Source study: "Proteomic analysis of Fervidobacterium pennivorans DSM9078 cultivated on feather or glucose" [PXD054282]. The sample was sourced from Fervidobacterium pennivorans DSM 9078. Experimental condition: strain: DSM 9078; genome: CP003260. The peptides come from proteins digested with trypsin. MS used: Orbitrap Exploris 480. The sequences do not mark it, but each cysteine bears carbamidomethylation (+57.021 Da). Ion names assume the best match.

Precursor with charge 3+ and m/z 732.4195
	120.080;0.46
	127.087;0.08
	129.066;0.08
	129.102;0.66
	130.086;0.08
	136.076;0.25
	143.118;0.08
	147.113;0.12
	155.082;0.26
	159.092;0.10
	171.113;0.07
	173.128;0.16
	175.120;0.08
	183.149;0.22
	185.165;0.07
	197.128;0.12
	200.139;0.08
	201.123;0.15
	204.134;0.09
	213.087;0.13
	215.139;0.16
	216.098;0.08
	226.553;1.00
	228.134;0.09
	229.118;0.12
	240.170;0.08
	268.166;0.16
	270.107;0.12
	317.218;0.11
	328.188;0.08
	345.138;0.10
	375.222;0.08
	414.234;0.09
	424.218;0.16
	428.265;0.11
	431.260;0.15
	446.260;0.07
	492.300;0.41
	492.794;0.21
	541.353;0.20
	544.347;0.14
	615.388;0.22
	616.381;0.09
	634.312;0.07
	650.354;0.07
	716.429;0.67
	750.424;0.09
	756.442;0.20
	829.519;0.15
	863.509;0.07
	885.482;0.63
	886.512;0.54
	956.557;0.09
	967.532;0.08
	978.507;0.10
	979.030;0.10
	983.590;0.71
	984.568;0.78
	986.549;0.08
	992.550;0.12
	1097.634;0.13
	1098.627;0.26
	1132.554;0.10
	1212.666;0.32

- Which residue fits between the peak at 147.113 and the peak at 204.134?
  Observed difference: 57.021. Matching residue: glycine (G). Residue mass: 57.021.

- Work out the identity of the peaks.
  127.087 [internal PG-CO]; 129.102 [y1-H2O]; 130.086 [y1-NH3]; 143.118 [internal GI-CO]; 147.113 [y1]; 155.082 [internal PG]; 159.092 [immonium W]; 171.113 [internal GI]; 173.128 [internal LS-CO]; 197.128 [internal IT-H2O]; 200.139 [internal LN-CO]; 201.123 [internal LS]; 204.134 [y2]; 213.087 [internal DP]; 215.139 [internal IT]; 216.098 [internal SQ]; 228.134 [internal LN]; 229.118 [internal EV]; 268.166 [internal PGI]; 270.107 [internal DPG]; 317.218 [y3]; 328.188 [internal VID]; 414.234 [y4-NH3]; 428.265 [b3]; 431.260 [y4]; 492.300 [y10++]; 541.353 [b4]; 544.347 [y5]; 615.388 [y6]; 716.429 [y7]; 756.442 [b6]; 829.519 [y8]; 885.482 [b7]; 956.557 [a8]; 967.532 [b8-NH3]; 983.590 [y10]; 984.568 [b8]; 1097.634 [b9]; 1098.627 [y11]; 1212.666 [b10]

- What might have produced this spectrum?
  #1 KWLLSQEVIDPGITALNLGK (confidence 0.99)